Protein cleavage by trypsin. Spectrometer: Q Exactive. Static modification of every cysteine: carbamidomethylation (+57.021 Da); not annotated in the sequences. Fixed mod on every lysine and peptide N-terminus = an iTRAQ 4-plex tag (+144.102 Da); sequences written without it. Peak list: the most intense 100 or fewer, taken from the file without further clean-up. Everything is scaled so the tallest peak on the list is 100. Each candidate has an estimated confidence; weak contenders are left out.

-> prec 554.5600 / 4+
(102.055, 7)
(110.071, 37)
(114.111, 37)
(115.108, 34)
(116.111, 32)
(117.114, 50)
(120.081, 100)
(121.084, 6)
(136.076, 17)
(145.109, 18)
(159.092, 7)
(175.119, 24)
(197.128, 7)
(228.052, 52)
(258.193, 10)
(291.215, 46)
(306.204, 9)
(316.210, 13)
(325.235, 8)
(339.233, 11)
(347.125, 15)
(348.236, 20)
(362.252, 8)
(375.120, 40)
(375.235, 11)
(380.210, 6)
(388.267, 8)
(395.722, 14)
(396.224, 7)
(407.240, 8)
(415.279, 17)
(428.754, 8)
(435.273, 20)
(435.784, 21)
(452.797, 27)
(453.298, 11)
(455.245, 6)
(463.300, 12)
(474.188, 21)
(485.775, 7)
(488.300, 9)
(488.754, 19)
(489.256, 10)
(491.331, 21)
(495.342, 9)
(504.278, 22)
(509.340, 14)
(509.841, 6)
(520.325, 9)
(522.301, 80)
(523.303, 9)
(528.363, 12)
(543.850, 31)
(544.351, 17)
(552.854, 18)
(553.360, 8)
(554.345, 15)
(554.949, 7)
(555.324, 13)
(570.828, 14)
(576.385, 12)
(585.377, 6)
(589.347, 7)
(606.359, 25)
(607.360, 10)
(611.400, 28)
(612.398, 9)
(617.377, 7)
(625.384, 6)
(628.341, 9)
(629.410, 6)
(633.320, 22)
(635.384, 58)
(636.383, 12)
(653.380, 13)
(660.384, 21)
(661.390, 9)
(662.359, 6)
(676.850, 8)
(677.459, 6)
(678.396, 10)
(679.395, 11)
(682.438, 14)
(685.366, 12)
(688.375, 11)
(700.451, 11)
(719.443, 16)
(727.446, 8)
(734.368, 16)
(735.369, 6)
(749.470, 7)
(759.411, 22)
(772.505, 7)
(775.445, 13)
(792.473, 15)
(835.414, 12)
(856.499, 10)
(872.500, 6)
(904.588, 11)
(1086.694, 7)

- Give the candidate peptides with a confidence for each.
  KLFIGGLSFETTEESLR [near certain]

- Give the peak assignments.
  [(175.12, "y1+"), (375.24, "y3+"), (504.28, "y4+"), (633.32, "y5+"), (734.37, "y6+"), (835.41, "y7+"), (677.46, "b3+"), (339.23, "b3++"), (904.59, "b6+"), (452.80, "b6++"), (509.34, "b7++"), (552.85, "b8++"), (415.28, "b5-H2O++"), (1086.69, "b8-H2O+"), (543.85, "b8-H2O++"), (102.06, "imm E"), (120.08, "imm F"), (145.11, "intact tag"), (114.11, "reporter"), (115.11, "reporter"), (116.11, "reporter"), (117.11, "reporter"), (121.08, "imm F iso1"), (453.30, "b6++ iso1"), (509.84, "b7++ iso1"), (544.35, "b8-H2O++ iso1"), (553.36, "b8++ iso1"), (735.37, "y6+ iso1")]

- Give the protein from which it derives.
  Heterogeneous nuclear ribonucleoproteins A2/B1 (Hnrnpa2b1, O88569), residues 22 to 38.

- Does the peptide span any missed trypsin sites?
  Number missed: 1, directly after K1.

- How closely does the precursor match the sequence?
  -1.4 ppm, based on a calculated m/z of 554.5608.

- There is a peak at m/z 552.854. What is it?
  Assignment for m/z 552.854: b8++, i.e. the first 8 residues (KLFIGGLS), charge 2+.